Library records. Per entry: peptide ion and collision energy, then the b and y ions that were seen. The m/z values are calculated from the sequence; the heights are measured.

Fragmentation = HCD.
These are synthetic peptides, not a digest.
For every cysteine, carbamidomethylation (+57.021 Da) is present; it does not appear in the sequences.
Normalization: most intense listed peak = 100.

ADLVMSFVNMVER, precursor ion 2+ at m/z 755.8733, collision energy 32
```
    Mz = 175.119 | y = 23.0 | label = y1
    Mz = 187.071 | y = 9.0 | label = b2
    Mz = 300.155 | y = 61.0 | label = b3
    Mz = 304.162 | y = 5.0 | label = y2
    Mz = 399.224 | y = 13.0 | label = b4
    Mz = 403.230 | y = 6.0 | label = y3
    Mz = 534.270 | y = 5.0 | label = y4
    Mz = 648.313 | y = 21.0 | label = y5
    Mz = 747.382 | y = 25.0 | label = y6
    Mz = 894.450 | y = 23.0 | label = y7
    Mz = 981.482 | y = 74.0 | label = y8
    Mz = 1112.523 | y = 100.0 | label = y9
    Mz = 1211.591 | y = 21.0 | label = y10
    Mz = 1324.675 | y = 3.0 | label = y11
```

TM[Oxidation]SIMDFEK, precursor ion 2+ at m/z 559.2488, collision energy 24
```
    Mz = 147.113 | y = 6.0 | label = y1
    Mz = 249.090 | y = 35.0 | label = b2
    Mz = 276.155 | y = 3.0 | label = y2
    Mz = 336.122 | y = 6.0 | label = b3
    Mz = 423.224 | y = 8.0 | label = y3
    Mz = 449.206 | y = 3.0 | label = b4
    Mz = 508.725 | y = 10.0 | label = y8++
    Mz = 538.251 | y = 7.0 | label = y4
    Mz = 669.291 | y = 22.0 | label = y5
    Mz = 695.274 | y = 2.0 | label = b6
    Mz = 782.375 | y = 12.0 | label = y6
    Mz = 869.407 | y = 100.0 | label = y7
    Mz = 1016.443 | y = 4.0 | label = y8
```

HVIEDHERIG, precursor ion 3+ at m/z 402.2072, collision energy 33
```
    Mz = 189.123 | y = 5.6 | label = y2
    Mz = 237.135 | y = 58.3 | label = b2
    Mz = 306.167 | y = 52.8 | label = y5++
    Mz = 345.224 | y = 30.6 | label = y3
    Mz = 350.219 | y = 22.2 | label = b3
    Mz = 363.680 | y = 22.2 | label = y6++
    Mz = 366.177 | y = 8.3 | label = b6++
    Mz = 428.201 | y = 13.9 | label = y7++
    Mz = 474.267 | y = 100.0 | label = y4
    Mz = 479.261 | y = 11.1 | label = b4
    Mz = 484.743 | y = 27.8 | label = y8++
    Mz = 534.278 | y = 8.3 | label = y9++
    Mz = 594.288 | y = 22.2 | label = b5
    Mz = 611.326 | y = 55.6 | label = y5
    Mz = 726.353 | y = 30.6 | label = y6
    Mz = 855.396 | y = 55.6 | label = y7
    Mz = 968.480 | y = 8.3 | label = y8
```

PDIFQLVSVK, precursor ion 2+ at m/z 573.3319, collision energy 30
```
    Mz = 147.113 | y = 17.0 | label = y1
    Mz = 213.087 | y = 100.0 | label = b2
    Mz = 246.181 | y = 7.0 | label = y2
    Mz = 326.171 | y = 37.0 | label = b3
    Mz = 333.213 | y = 30.0 | label = y3
    Mz = 432.282 | y = 15.0 | label = y4
    Mz = 473.239 | y = 6.0 | label = b4
    Mz = 545.366 | y = 16.0 | label = y5
    Mz = 601.298 | y = 9.0 | label = b5
    Mz = 673.424 | y = 27.0 | label = y6
    Mz = 714.382 | y = 12.0 | label = b6
    Mz = 813.451 | y = 4.0 | label = b7
    Mz = 820.493 | y = 67.0 | label = y7
    Mz = 900.483 | y = 2.0 | label = b8
    Mz = 933.577 | y = 39.0 | label = y8
    Mz = 1048.604 | y = 43.0 | label = y9
```

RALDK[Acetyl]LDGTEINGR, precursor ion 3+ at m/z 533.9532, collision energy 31
```
    Mz = 175.119 | y = 4.0 | label = y1
    Mz = 232.140 | y = 6.0 | label = y2
    Mz = 313.685 | y = 26.0 | label = b5++
    Mz = 341.230 | y = 5.0 | label = b3
    Mz = 346.183 | y = 27.0 | label = y3
    Mz = 427.740 | y = 2.0 | label = b7++
    Mz = 456.257 | y = 34.0 | label = b4
    Mz = 459.267 | y = 44.0 | label = y4
    Mz = 506.775 | y = 1.0 | label = b9++
    Mz = 588.310 | y = 40.0 | label = y5
    Mz = 626.362 | y = 100.0 | label = b5
    Mz = 689.358 | y = 16.0 | label = y6
    Mz = 739.446 | y = 21.0 | label = b6
    Mz = 746.379 | y = 37.0 | label = y7
    Mz = 854.473 | y = 14.0 | label = b7
    Mz = 861.406 | y = 46.0 | label = y8
    Mz = 911.495 | y = 8.0 | label = b8
    Mz = 974.490 | y = 2.0 | label = y9
    Mz = 1141.585 | y = 4.0 | label = b10
```

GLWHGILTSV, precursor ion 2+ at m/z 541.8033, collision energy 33
```
    Mz = 118.086 | y = 45.0 | label = y1
    Mz = 171.113 | y = 5.0 | label = b2
    Mz = 205.118 | y = 100.0 | label = y2
    Mz = 306.166 | y = 9.0 | label = y3
    Mz = 439.748 | y = 2.0 | label = b8++
    Mz = 494.251 | y = 27.0 | label = b4
    Mz = 551.273 | y = 43.0 | label = b5
    Mz = 664.357 | y = 77.0 | label = b6
    Mz = 726.414 | y = 3.0 | label = y7
    Mz = 777.441 | y = 62.0 | label = b7
    Mz = 878.488 | y = 17.0 | label = b8
    Mz = 912.494 | y = 5.0 | label = y8
    Mz = 965.520 | y = 8.0 | label = b9
```

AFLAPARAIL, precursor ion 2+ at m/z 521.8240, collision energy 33
```
    Mz = 132.102 | y = 3.0 | label = y1
    Mz = 219.113 | y = 50.0 | label = b2
    Mz = 245.186 | y = 2.0 | label = y2
    Mz = 320.711 | y = 21.0 | label = y6++
    Mz = 332.197 | y = 27.0 | label = b3
    Mz = 403.234 | y = 2.0 | label = b4
    Mz = 472.324 | y = 1.0 | label = y4
    Mz = 543.361 | y = 4.0 | label = y5
    Mz = 640.414 | y = 100.0 | label = y6
    Mz = 711.451 | y = 51.0 | label = y7
    Mz = 824.535 | y = 39.0 | label = y8
    Mz = 911.546 | y = 3.0 | label = b9
```